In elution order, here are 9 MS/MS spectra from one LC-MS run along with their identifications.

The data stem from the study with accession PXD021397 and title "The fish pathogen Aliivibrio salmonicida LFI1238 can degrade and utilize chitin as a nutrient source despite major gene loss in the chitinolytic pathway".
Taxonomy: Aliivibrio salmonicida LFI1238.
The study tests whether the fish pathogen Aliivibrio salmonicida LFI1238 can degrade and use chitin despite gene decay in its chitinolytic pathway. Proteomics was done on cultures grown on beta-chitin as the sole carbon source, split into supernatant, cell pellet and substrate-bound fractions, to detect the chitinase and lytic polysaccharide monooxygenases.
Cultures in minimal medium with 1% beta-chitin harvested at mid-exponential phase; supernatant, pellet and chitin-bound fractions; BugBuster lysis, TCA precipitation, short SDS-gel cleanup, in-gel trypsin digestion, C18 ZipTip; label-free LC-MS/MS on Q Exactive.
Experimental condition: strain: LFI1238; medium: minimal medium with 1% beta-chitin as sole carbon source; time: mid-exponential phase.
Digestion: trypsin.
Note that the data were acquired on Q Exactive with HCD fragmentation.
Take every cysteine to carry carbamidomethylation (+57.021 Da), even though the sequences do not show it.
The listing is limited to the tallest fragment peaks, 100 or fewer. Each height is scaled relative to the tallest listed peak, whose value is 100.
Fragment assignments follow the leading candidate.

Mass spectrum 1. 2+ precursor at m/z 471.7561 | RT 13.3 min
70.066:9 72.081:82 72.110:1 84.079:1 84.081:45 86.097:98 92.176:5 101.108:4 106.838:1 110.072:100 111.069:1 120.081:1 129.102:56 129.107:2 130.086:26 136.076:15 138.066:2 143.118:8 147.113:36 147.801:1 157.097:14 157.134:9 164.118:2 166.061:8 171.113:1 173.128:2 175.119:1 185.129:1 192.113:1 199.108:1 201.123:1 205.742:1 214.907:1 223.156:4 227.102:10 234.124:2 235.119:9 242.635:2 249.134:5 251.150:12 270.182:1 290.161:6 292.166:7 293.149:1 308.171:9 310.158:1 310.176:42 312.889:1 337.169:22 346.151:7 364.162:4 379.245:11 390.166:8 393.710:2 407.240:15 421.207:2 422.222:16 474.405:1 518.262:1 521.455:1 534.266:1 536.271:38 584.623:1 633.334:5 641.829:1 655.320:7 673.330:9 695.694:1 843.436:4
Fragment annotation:
110.072,imm(H)
86.097,imm(L/I)
72.081,imm(V)
129.102,a2
84.081,imm(K-NH3)
310.176,y2
536.271,y4
147.113,y1
130.086,y1-NH3
337.169,y5^2
422.222,y7^2
136.076,imm(Y)
407.240,b4
157.097,b2
251.150,IH internal
379.245,a4
227.102,PE internal
70.066,imm(P)
673.330,y5
308.171,GIH internal
235.119,HP internal
143.118,GI-CO internal
390.166,PEY internal
655.320,y5-H2O
346.151,HPE-H2O internal
292.166,y2-H2O
633.334,b6
364.162,HPE internal
843.436,y7
223.156,IH-CO internal
101.108,imm(K)
393.710,y6^2
421.207,y3-H2O
518.262,y4-H2O
199.108,PE-CO internal
171.113,GI internal
270.182,b3
293.149,y2-NH3
Leading candidate: VGIHPEYK
Probability: 0.99
Theoretical neutral mass: 941.4971 Da
Species: Aliivibrio salmonicida

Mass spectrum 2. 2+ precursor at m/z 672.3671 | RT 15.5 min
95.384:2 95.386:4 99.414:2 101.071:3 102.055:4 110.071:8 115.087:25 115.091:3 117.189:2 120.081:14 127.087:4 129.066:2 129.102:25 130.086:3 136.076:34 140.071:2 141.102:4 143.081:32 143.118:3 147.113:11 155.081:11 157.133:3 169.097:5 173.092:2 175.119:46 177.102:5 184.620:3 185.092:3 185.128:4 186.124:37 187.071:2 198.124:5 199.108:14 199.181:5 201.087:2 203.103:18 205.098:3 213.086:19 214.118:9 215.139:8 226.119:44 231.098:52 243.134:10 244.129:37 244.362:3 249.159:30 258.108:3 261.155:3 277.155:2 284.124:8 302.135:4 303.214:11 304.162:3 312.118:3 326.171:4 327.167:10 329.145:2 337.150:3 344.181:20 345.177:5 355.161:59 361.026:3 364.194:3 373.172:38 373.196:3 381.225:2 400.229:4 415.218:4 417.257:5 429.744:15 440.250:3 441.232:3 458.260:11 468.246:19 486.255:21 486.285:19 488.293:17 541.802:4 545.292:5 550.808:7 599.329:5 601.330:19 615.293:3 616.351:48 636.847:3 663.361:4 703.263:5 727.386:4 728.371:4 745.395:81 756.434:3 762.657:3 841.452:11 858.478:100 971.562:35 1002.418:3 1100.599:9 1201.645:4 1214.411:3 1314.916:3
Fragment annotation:
858.478,y7
745.395,y6
355.161,b4-H2O
231.098,TE internal
616.351,y5
175.119,y1
226.119,b3-H2O
373.172,b4
244.129,b3
971.562,y8
143.081,b2
115.087,a2
486.255,b5
344.181,TEI internal
601.330,y10^2
486.285,y8^2
468.246,b5-H2O
213.086,TE-H2O internal
203.103,TE-CO internal
488.293,y4
429.744,y7^2
155.081,AT-H2O internal
841.452,y7-NH3
303.214,y2
458.260,a5
243.134,EI internal
1100.599,y9
284.124,ATE-H2O internal
215.139,EI-CO internal
550.808,y9^2
417.257,y3
345.177,a4
727.386,y6-H2O
415.218,ATEI internal
663.361,precursor-H2O^2
302.135,ATE internal
541.802,y9-H2O^2
326.171,TEI-H2O internal
1201.645,y10
400.229,y3-NH3
102.055,imm(E)
101.071,imm(Q)
636.847,y11^2
258.108,EQ internal
364.194,y6-H2O^2
173.092,AT internal
329.145,EQA internal
Leading candidate: AATEIIEQANKR
Probability: 0.99
Theoretical neutral mass: 1342.7205 Da
Species: Aliivibrio salmonicida

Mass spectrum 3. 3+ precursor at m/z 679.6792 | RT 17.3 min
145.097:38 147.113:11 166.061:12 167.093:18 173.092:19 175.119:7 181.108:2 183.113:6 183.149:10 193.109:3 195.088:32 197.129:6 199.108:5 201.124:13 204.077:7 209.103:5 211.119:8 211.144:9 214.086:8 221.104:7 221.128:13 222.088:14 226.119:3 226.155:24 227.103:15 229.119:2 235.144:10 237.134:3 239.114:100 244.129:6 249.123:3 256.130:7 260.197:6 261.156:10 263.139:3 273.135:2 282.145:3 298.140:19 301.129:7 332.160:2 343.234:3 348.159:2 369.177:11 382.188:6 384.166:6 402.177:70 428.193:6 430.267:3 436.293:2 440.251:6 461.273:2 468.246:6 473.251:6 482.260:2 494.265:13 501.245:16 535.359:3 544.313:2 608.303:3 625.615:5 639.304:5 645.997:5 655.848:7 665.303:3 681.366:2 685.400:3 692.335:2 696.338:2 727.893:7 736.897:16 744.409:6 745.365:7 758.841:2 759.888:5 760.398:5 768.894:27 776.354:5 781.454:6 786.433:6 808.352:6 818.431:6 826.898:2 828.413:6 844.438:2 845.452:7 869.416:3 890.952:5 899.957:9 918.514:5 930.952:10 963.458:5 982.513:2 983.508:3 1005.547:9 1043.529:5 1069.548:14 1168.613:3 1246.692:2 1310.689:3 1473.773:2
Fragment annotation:
239.114,b2
402.177,b3
768.894,y14^2
298.140,PEA internal
736.897,y14-CH4SO^2
501.245,b4
1069.548,y9
494.265,y4
147.113,y1
369.177,PEAA internal
899.957,y16^2
1005.547,y9-CH4SO
211.119,a2
655.848,y12^2
221.104,b2-H2O
845.452,y7
786.433,y15-CH4SO^2
468.246,PEAAV internal
818.431,y15^2
744.409,y6
473.251,a4
384.166,b3-H2O
781.454,y7-CH4SO
260.197,y2
645.997,y17^3
918.514,y8-CH4SO
890.952,y16-H2O^2
759.888,y14-H2O^2
869.416,b8
430.267,y4-CH4SO
1168.613,y10
1310.689,y12
983.508,y8 isotope
343.234,y3-CH4SO
1246.692,y12-CH4SO
982.513,y8
348.159,ISM(ox) internal
Leading candidate: THYVPEAAVSHTHISM(ox)LK
Probability: 0.99
Theoretical neutral mass: 2036.0149 Da
Species: Aliivibrio salmonicida

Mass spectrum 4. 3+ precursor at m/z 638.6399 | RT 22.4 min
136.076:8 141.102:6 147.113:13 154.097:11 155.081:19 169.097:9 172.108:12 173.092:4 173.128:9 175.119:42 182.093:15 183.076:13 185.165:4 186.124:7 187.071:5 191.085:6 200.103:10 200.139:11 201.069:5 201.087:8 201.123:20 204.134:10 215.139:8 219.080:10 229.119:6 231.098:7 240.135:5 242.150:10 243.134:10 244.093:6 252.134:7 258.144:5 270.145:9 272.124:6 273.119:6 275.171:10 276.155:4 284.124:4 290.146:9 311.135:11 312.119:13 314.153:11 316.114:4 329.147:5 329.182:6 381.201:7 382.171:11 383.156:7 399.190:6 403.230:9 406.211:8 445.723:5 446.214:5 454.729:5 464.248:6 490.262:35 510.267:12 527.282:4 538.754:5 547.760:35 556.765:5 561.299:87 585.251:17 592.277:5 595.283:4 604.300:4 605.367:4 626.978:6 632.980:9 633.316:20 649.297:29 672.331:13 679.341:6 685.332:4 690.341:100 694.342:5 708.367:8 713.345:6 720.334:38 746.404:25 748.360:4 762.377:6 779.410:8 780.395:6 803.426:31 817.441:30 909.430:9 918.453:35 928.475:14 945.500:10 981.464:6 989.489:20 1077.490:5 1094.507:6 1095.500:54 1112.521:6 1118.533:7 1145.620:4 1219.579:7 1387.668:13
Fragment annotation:
1095.500,b11
720.334,y8
649.297,y7
147.113,y1
275.171,y3
204.134,y2
406.211,y4
779.410,b8
708.367,b7
186.124,y2-H2O
381.201,b8-H2O^2
981.464,b10
272.124,b3
244.093,GGE internal
592.277,y6
329.147,DNV internal
258.144,y3-NH3
1077.490,b11-H2O
595.283,b6
Leading candidate: GDVVSHIASDNVAGGEMAGK
Probability: 0.99
Theoretical neutral mass: 1912.8949 Da
Species: Aliivibrio salmonicida
Likely also present: MSIQAGAQTLEK (2+, m/z 638.83): b2 219.080, y2 276.155, y7 746.404, y8 817.441, y9 945.500, y11 1145.620

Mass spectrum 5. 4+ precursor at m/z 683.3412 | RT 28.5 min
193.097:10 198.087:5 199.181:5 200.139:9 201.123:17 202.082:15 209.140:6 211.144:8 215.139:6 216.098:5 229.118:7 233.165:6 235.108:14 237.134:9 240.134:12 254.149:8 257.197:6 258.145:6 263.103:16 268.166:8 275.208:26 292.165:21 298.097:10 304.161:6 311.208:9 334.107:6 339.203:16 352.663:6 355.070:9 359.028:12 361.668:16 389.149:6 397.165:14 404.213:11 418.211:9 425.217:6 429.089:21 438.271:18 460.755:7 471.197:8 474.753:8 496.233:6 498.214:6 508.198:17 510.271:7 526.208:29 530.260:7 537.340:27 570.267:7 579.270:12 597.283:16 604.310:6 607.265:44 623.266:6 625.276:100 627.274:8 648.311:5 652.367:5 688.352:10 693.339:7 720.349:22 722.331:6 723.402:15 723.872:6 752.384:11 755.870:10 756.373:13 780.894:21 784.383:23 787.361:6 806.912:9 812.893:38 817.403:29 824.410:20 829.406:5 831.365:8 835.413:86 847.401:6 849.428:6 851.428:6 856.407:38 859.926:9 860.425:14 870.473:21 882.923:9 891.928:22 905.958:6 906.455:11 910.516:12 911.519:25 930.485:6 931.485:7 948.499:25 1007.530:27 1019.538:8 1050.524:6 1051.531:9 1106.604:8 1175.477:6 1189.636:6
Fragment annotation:
625.276,b5
835.413,b7
607.265,b5-H2O
856.407,y16^2
526.208,b4
817.403,b7-H2O
537.340,y4
1007.530,y8
275.208,y2
948.499,b8
784.383,y14^2
720.349,y12^2
891.928,y17^2
292.165,YK internal
870.473,y7
824.410,y16-CH4SO^2
438.271,y3
508.198,b4-H2O
201.123,a2
361.668,b6^2
597.283,a5
723.402,y6
202.082,SGG internal
860.425,y17-CH4SO^2 isotope
397.165,VCH internal
756.373,y13^2 isotope
752.384,y14-CH4SO^2
688.352,y12-CH4SO^2
298.097,CH internal
755.870,y13^2
418.211,b7^2
859.926,y17-CH4SO^2
237.134,HV internal
882.923,y17-H2O^2
211.144,PL internal
474.753,b8^2
1106.604,y9
1019.538,b9
471.197,HFAD internal
229.118,b2
510.271,b9^2
389.149,b3
498.214,a4
257.197,y2-H2O
334.107,GEM(ox) internal
209.140,HV-CO internal
722.331,b6
352.663,b6-H2O^2
496.233,VCHV internal
847.401,y16-H2O^2
723.872,y13-CH4SO^2
1189.636,y10-CH4SO
930.485,b8-H2O
198.087,ASG-H2O internal
216.098,ASG internal
652.367,y5
Leading candidate: EVCHVPLIASGGAGEM(ox)VHFADVYKK
Probability: 0.99
Theoretical neutral mass: 2729.3305 Da
Species: Aliivibrio salmonicida

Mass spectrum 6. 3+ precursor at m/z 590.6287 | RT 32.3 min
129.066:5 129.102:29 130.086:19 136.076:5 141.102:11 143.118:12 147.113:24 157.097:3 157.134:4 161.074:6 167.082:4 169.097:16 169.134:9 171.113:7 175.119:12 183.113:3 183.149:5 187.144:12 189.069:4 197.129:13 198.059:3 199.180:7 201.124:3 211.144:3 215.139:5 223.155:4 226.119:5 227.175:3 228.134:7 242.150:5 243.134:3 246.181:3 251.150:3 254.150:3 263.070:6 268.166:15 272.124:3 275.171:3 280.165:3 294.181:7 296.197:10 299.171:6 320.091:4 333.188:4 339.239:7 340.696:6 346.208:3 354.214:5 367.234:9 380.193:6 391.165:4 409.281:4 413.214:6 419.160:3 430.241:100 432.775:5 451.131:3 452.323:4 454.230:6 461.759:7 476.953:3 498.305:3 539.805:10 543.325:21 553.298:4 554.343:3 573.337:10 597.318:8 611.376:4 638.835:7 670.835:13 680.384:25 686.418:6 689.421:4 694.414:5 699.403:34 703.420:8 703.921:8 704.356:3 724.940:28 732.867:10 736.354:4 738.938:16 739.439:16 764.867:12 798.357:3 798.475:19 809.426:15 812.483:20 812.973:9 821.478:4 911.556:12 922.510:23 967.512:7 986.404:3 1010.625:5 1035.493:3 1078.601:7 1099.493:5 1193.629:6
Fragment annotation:
430.241,y4
680.384,y6
922.510,y8
543.325,y5
809.426,y7
670.835,y12^2
764.867,y14^2
175.119,y1
732.867,y14-CH4SO^2
539.805,y10^2
597.318,y11^2
638.835,y12-CH4SO^2
1078.601,y10
461.759,y8^2
228.134,GLG internal
380.193,LEH internal
340.696,y6^2
413.214,y4-NH3
299.171,b4
1193.629,y11
242.150,b3
129.066,b2
736.354,y13^2
320.091,M(ox)DG internal
333.188,y3
704.356,y13-CH4SO^2
272.124,DGV internal
419.160,M(ox)DGV internal
451.131,GMM(ox)D internal
Leading candidate: AGLGMM(ox)DGVLEHIPSAR
Probability: 0.95
Theoretical neutral mass: 1768.8600 Da
Species: Aliivibrio salmonicida

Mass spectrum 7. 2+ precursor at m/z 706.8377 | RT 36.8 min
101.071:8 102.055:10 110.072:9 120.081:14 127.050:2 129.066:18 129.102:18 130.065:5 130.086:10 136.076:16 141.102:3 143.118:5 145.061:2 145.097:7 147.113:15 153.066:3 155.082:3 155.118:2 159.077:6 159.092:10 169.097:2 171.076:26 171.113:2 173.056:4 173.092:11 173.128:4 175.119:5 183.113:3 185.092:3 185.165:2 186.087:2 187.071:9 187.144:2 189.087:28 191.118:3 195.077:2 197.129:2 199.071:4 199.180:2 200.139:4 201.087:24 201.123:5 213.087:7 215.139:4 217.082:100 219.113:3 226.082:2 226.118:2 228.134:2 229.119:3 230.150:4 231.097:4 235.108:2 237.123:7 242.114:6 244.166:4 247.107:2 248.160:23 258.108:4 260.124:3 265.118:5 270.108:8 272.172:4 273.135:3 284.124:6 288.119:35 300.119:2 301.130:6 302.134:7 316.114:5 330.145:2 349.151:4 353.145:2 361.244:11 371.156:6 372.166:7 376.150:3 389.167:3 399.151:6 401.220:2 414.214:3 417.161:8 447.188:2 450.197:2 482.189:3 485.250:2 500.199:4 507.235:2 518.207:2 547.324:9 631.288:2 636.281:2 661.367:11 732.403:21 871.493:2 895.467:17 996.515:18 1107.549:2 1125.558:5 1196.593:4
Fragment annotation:
217.082,b2
288.119,b3
189.087,a2
201.087,AE internal
248.160,y2
732.403,y6
996.515,y8
129.102,y1-H2O
895.467,y7
136.076,imm(Y)
147.113,y1
173.092,AE-CO internal
361.244,y3
661.367,y5
102.055,imm(E)
130.086,y1-NH3
159.092,imm(W)
187.071,DA internal
547.324,y4
270.108,b3-H2O
417.161,b4
302.134,AET internal
237.123,TY-CO internal
372.166,ANW internal
213.087,ET-H2O internal
284.124,AET-H2O internal
159.077,DA-CO internal
399.151,b4-H2O
301.130,NW internal
316.114,DAE internal
1125.558,y9
265.118,TY internal
349.151,YAN internal
500.199,b5-H2O
230.150,y2-H2O
215.139,LT internal
231.097,ET internal
199.071,b2-H2O
1196.593,y10
260.124,a3
389.167,a4
414.214,NWL internal
273.135,NW-CO internal
187.144,LT-CO internal
197.129,LT-H2O internal
235.108,YA internal
247.107,TY-H2O internal
485.250,ANWL internal
401.220,WLT internal
1107.549,y9-H2O
518.207,b5
186.087,AN internal
450.197,TYAN internal
Leading candidate: TDAETYANWLTK
Probability: 0.99
Theoretical neutral mass: 1411.6620 Da
Species: Aliivibrio salmonicida

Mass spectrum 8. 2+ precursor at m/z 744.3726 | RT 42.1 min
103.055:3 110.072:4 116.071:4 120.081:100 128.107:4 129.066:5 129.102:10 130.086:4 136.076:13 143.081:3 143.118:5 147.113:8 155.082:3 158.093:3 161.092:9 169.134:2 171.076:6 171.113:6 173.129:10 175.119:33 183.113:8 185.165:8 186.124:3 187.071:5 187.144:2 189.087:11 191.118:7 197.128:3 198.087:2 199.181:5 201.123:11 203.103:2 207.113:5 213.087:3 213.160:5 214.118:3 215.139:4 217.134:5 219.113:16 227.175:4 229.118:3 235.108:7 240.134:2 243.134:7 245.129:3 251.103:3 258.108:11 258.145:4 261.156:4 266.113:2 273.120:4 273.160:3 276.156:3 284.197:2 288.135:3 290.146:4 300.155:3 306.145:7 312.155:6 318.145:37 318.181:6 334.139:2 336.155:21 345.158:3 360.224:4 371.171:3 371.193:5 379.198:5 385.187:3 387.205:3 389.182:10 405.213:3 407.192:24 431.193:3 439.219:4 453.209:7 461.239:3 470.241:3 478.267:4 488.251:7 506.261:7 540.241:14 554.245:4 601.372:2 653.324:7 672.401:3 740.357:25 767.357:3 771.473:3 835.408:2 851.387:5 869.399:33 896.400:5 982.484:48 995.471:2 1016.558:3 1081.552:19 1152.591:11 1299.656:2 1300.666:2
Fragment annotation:
120.081,imm(F)
982.484,y8
318.145,b3-H2O
869.399,y7
175.119,y1
740.357,y6
407.192,b4
336.155,b3
1081.552,y9
219.113,FA internal
540.241,y4
136.076,imm(Y)
201.123,SL internal
1152.591,y10
189.087,b2
389.182,b4-H2O
173.129,SL-CO internal
161.092,a2
183.113,SL-H2O internal
185.165,VI-CO internal
235.108,SF internal
306.145,SFA internal
243.134,IE internal
488.251,b5-H2O
653.324,y5
506.261,b5
191.118,FA-CO internal
453.209,y3
171.076,b2-H2O
171.113,AV internal
318.181,FAV internal
143.118,AV-CO internal
379.198,a4
851.387,y7-H2O
207.113,SF-CO internal
213.160,VI internal
215.139,IE-CO internal
478.267,a5
290.146,y2
273.120,y2-NH3
405.213,SFAV internal
158.093,y1-NH3
251.103,SY internal
288.135,SFA-H2O internal
1300.666,y11 isotope
284.197,AVI internal
1299.656,y11
Leading candidate: TSFAVIESLSYDR
Probability: 0.99
Theoretical neutral mass: 1486.7304 Da
Species: Aliivibrio salmonicida

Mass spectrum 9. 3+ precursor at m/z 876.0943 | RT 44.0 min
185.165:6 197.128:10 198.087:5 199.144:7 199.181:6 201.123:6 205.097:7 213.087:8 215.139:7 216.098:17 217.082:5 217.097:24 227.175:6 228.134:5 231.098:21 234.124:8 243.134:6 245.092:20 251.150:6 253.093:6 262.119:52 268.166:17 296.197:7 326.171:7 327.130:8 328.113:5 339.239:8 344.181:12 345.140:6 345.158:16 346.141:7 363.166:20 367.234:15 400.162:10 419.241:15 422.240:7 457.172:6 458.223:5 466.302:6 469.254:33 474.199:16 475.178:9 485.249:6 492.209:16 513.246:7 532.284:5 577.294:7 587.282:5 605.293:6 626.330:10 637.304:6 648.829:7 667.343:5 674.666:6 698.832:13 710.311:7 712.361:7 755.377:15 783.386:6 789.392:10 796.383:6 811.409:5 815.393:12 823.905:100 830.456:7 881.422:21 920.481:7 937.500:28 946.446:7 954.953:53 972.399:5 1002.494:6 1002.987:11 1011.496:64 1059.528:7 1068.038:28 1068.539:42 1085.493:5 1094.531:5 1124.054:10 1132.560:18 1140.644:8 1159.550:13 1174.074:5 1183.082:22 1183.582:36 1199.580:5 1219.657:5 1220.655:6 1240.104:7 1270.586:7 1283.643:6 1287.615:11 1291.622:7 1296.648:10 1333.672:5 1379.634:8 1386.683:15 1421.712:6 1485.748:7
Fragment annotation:
823.905,y13^2
1011.496,y16^2
954.953,y15^2
262.119,b2
1068.539,y17^2 isotope
1183.582,y19^2 isotope
469.254,y7^2
1068.038,y17^2
937.500,y7
1183.082,y19^2
881.422,y14^2
231.098,TE internal
245.092,b2-NH3
363.166,b3
1132.560,y18^2
216.098,NT internal
474.199,b4-H2O
345.158,b3-H2O
492.209,b4
419.241,y3
755.377,y12^2
698.832,y11^2
344.181,TEI internal
815.393,y13-NH3^2
1002.987,y16-NH3^2
1124.054,y18-NH3^2
400.162,FDH internal
475.178,b4-NH3
213.087,TE-H2O internal
327.130,NTE-H2O internal
1379.634,y11-NH3
234.124,a2
513.246,IFDH internal
326.171,TEI-H2O internal
215.139,EI-CO internal
946.446,y15-NH3^2
577.294,y9^2
346.141,b3-NH3
1240.104,y20^2
1059.528,y17-NH3^2
920.481,y7-NH3
199.181,II-CO internal
345.140,NTE internal
253.093,DH internal
243.134,EI internal
605.293,b5
227.175,II internal
1002.494,y16-H2O^2
251.150,HI internal
217.082,TD internal
228.134,IN internal
458.223,NTEI internal
198.087,NT-H2O internal
1174.074,y19-H2O^2
587.282,b5-H2O
Leading candidate: FNTEIIFDHINETDFSQRPFR
Probability: 0.99
Theoretical neutral mass: 2625.2612 Da
Species: Aliivibrio salmonicida
Likely also present: APVVVQFSNGGAGFFAGK (2+, m/z 876.96): b3 268.166, b4 367.234, y4 422.240, b5 466.302, y6 626.330, y9 811.409, y12 1159.550, y13 1287.615, y14 1386.683, y15 1485.748